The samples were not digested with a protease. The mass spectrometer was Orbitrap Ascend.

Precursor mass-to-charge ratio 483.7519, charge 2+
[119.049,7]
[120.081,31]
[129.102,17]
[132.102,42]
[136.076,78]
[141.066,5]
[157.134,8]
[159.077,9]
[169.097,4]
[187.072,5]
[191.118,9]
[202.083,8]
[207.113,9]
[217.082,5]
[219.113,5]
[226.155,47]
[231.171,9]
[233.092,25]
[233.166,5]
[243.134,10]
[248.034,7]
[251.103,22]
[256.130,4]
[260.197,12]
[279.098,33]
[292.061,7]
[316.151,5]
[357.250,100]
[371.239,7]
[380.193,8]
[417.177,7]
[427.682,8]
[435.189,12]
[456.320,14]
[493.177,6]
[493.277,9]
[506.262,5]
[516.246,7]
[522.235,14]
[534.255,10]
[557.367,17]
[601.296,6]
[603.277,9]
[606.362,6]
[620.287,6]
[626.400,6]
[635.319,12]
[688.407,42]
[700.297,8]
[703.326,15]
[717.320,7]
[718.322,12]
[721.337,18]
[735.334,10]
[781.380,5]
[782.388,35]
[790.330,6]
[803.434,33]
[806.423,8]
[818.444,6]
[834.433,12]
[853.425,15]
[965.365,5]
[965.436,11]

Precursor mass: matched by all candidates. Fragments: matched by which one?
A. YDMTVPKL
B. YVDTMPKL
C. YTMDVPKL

Option: A; peptide: YDMTVPKL.

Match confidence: very high
Labelled peaks: 132.102 (y1), 260.197 (y2), 357.250 (y3), 456.320 (y4), 557.367 (y5), 688.407 (y6), 803.434 (y7), 279.098 (b2), 493.177 (b4-H2O), 251.103 (a2), 226.155 (int(PK)), 136.076 (Y immonium)